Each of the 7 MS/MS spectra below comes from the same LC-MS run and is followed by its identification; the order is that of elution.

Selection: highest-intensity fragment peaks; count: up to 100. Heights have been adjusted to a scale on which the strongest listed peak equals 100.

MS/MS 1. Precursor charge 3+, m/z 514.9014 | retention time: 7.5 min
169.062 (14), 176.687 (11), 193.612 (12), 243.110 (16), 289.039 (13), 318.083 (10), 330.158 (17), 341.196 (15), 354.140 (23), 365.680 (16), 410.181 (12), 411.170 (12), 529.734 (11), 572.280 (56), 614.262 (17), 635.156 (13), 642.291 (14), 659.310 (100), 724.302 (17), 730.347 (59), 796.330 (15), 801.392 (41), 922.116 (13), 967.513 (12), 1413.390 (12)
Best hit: QGGQGGEQAASGSSHGK (highly likely)
Fragment assignments: 341.196 = y3, 572.280 = y6, 659.310 = y7, 330.158 = y7 2+, 730.347 = y8, 365.680 = y8 2+, 801.392 = y9, 243.110 = b3, 614.262 = b7, 642.291 = y7-NH3, 169.062 = b2-NH3, 354.140 = b4-NH3, 410.181 = b5-H2O, 411.170 = b5-NH3, 724.302 = b8-H2O, 796.330 = b9-NH3

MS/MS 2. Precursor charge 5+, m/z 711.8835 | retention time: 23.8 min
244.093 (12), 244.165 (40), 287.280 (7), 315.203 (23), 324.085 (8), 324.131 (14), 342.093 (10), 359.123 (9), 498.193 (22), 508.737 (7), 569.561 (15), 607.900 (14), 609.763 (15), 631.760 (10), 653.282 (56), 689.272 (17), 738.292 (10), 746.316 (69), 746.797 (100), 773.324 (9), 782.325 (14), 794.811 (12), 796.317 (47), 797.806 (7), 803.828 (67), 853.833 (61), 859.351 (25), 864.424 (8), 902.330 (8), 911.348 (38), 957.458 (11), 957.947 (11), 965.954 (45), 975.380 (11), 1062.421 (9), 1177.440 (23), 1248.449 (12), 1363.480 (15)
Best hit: AHDHSSSSTSHQDDVDDQDADSSDADREDDAPK (highly likely)
Fragment assignments: 244.165 = y2, 315.203 = y3, 508.737 = y9 2+, 609.763 = y11 2+, 653.282 = y12 2+, 746.316 = y14 2+, 803.828 = y15 2+, 324.131 = b3, 631.760 = b12 2+, 689.272 = b13 2+, 746.797 = b14 2+, 498.193 = b14 3+, 796.317 = b15 2+, 853.833 = b16 2+, 569.561 = b16 3+, 911.348 = b17 2+, 607.900 = b17 3+, 975.380 = b18 2+, 1363.480 = b26 2+, 794.811 = y15-H2O 2+, 859.351 = y16-NH3 2+, 902.330 = b17-H2O 2+, 244.093 = internal-QD

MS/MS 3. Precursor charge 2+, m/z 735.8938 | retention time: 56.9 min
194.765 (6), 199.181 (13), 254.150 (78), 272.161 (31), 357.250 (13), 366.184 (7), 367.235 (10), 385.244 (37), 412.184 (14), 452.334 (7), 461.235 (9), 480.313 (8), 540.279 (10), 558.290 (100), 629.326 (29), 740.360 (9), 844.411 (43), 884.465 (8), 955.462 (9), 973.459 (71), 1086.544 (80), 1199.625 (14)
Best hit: ASIILESQAPGGAEK (almost certain)
Fragment assignments: 461.235 = y5, 558.290 = y6, 629.326 = y7, 844.411 = y9, 973.459 = y10, 1086.544 = y11, 1199.625 = y12, 272.161 = b3, 385.244 = b4, 540.279 = y6-H2O, 740.360 = y8-NH3, 254.150 = b3-H2O, 367.235 = b4-H2O, 480.313 = b5-H2O, 357.250 = a4, 412.184 = internal-PGGAE

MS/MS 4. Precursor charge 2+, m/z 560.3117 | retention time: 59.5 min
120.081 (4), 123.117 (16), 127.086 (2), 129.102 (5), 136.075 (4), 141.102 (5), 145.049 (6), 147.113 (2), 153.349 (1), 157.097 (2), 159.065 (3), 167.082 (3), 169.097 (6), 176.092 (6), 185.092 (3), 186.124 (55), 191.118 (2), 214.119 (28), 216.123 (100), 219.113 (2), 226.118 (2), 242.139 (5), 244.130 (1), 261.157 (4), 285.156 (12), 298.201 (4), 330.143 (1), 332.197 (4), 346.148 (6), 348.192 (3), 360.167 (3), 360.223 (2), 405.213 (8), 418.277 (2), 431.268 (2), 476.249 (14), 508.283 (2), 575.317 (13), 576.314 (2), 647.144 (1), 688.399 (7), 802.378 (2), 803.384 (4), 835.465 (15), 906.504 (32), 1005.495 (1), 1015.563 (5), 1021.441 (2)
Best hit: NVAFIVAGSNK (almost certain)
Fragment assignments: 147.113 = y1, 261.157 = y2, 348.192 = y3, 405.213 = y4, 476.249 = y5, 575.317 = y6, 688.399 = y7, 835.465 = y8, 906.504 = y9, 214.119 = b2, 285.156 = b3, 129.102 = y1-H2O, 244.130 = y2-NH3, 186.124 = a2, 191.118 = internal-AF-CO, 219.113 = internal-AF, 330.143 = internal-AGSN, 332.197 = internal-AFI, 431.268 = internal-VAFI, 120.081 = immonium F

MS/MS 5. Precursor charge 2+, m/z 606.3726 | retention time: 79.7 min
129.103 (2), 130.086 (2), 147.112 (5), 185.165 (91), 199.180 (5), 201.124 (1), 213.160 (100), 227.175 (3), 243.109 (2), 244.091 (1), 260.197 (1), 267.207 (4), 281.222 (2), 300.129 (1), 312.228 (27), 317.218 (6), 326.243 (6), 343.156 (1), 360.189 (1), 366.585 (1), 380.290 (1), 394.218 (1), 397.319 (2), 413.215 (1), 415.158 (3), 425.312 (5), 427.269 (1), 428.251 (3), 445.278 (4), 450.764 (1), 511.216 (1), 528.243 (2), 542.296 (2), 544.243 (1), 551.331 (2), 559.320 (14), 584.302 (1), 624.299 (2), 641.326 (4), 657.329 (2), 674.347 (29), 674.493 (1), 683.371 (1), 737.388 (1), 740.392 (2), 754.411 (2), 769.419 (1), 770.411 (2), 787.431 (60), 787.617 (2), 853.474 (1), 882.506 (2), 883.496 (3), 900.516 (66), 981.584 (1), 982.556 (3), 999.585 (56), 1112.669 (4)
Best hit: VLVLLDNQGIK (almost certain)
Fragment assignments: 147.112 = y1, 260.197 = y2, 317.218 = y3, 445.278 = y4, 559.320 = y5, 674.347 = y6, 787.431 = y7, 394.218 = y7 2+, 900.516 = y8, 450.764 = y8 2+, 999.585 = y9, 1112.669 = y10, 213.160 = b2, 312.228 = b3, 425.312 = b4, 129.103 = y1-H2O, 130.086 = y1-NH3, 427.269 = y4-H2O, 428.251 = y4-NH3, 542.296 = y5-NH3, 769.419 = y7-H2O, 770.411 = y7-NH3, 882.506 = y8-H2O, 883.496 = y8-NH3, 982.556 = y9-NH3, 185.165 = a2, 397.319 = a4, 199.180 = internal-LL-CO, 227.175 = internal-LL, 243.109 = internal-NQ, 300.129 = internal-NQG, 326.243 = internal-LVL, 413.215 = internal-NQGI, 415.158 = internal-DNQG

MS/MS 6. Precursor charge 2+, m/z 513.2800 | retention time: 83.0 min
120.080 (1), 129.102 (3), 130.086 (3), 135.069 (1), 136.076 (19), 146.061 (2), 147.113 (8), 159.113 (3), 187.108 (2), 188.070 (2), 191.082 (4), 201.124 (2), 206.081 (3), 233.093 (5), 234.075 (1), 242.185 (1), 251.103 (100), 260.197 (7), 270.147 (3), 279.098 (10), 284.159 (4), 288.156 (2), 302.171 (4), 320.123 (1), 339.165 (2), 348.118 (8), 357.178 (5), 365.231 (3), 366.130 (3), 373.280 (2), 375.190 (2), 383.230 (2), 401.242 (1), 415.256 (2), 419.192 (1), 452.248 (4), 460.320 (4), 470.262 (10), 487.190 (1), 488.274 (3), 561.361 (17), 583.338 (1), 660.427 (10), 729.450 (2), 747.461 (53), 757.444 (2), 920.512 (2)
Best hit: DYSVTSLIK (almost certain)
Fragment assignments: 147.113 = y1, 260.197 = y2, 373.280 = y3, 561.361 = y5, 660.427 = y6, 747.461 = y7, 279.098 = b2, 366.130 = b3, 129.102 = y1-H2O, 130.086 = y1-NH3, 242.185 = y2-H2O, 729.450 = y7-H2O, 365.231 = y7-H2O 2+, 348.118 = b3-H2O, 251.103 = a2, 159.113 = internal-SV-CO, 187.108 = internal-SV, 201.124 = internal-VT, 270.147 = internal-SVT-H2O, 284.159 = internal-TSL-H2O, 288.156 = internal-SVT, 302.171 = internal-TSL, 375.190 = internal-SVTS, 401.242 = internal-VTSL, 415.256 = internal-TSLI, 136.076 = immonium Y

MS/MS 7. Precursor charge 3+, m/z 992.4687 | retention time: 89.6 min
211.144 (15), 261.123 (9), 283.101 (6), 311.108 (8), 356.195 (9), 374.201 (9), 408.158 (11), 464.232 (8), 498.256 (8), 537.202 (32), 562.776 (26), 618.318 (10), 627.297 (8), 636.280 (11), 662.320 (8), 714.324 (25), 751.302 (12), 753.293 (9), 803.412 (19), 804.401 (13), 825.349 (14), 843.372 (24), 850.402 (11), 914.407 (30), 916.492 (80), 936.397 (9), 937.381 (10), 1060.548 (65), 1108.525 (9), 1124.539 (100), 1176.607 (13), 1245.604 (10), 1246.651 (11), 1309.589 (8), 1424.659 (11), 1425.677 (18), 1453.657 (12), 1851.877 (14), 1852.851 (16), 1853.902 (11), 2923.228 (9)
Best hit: KGSTPFGQLPYM[Oxidation]EVDGQPLAESYAM[Oxidation]AR (almost certain)
Fragment assignments: 464.232 = y4, 627.297 = y5, 714.324 = y6, 843.372 = y7, 914.407 = y8, 1124.539 = y10, 562.776 = y10 2+, 1424.659 = y13, 374.201 = b4, 618.318 = b6, 803.412 = b8, 916.492 = b9, 1176.607 = b11, 662.320 = b12 2+, 1851.877 = b17, 825.349 = y7-H2O, 850.402 = y8-CH4SO, 1060.548 = y10-CH4SO, 356.195 = b4-H2O, 211.144 = internal-LP, 261.123 = internal-PY, 311.108 = internal-YM[Oxidation], 408.158 = internal-PYM[Oxidation], 498.256 = internal-PLAES, 537.202 = internal-PYM[Oxidation]E, 751.302 = internal-PYM[Oxidation]EVD

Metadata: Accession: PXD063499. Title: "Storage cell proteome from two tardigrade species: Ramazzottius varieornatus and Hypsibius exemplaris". Species in the dataset: Ramazzottius varieornatus and Hypsibius exemplaris. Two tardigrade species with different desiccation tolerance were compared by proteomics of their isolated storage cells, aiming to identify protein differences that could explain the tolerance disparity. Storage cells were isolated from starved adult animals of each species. Sample details: material: storage cells; treatment: starved 48 h. The digesting enzyme was trypsin. Acquired on Orbitrap Exploris 480 with HCD.